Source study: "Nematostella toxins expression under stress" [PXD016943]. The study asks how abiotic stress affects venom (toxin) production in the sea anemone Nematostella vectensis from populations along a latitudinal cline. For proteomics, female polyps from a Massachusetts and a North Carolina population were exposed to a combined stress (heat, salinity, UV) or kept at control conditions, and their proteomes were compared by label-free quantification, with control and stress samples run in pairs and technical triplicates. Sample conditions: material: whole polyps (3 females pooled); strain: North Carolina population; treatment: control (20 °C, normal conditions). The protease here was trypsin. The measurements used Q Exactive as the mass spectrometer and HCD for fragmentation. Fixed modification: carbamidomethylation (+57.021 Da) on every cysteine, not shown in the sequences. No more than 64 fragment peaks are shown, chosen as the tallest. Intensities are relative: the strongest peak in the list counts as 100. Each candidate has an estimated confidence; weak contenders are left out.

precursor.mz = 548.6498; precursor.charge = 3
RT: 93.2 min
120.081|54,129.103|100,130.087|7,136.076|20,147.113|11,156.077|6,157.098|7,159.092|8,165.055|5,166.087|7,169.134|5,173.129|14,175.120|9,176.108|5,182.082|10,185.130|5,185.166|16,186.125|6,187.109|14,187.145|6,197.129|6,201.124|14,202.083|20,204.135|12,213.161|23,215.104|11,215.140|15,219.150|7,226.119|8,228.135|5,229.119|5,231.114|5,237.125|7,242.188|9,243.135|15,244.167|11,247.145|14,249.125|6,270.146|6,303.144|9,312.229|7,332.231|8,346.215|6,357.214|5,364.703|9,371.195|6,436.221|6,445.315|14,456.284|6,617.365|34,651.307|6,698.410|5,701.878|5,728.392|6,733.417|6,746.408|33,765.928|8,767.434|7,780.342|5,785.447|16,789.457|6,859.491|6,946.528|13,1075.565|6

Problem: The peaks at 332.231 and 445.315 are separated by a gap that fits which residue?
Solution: A residue mass of 113.084, that of leucine or isoleucine (L/I), matches the observed gap of 113.084.

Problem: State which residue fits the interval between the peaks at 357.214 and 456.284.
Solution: The residue matching the gap of 99.070 is valine (V), residue mass 99.068.

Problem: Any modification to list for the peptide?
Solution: None to report.

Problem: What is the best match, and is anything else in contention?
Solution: IKDVLESLEGDLKGK 0.99

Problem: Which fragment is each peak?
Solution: 129.103 = y1-H2O | 130.087 = y1-NH3 | 147.113 = y1 | 186.125 = y2-H2O | 187.109 = y2-NH3 | 204.135 = y2 | 242.188 = b2 | 332.231 = y3 | 357.214 = b3 | 364.703 = y7-H2O++ | 445.315 = y4 | 456.284 = b4 | 617.365 = y6 | 698.410 = b6 | 701.878 = y13++ | 728.392 = y7-H2O | 746.408 = y7 | 765.928 = y14++ | 767.434 = b7-H2O | 785.447 = b7 | 859.491 = y8 | 946.528 = y9 | 1075.565 = y10

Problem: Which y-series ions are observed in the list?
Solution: y1, y2, y3, y4, y6, y7, y8, y9, y10, y13 and y14.

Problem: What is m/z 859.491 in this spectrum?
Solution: It is y8 at m/z 859.491: the last 8 residues (LEGDLKGK), charge 1+.

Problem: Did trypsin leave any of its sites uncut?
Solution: Yes; the enzyme missed 2, after K2 and K13.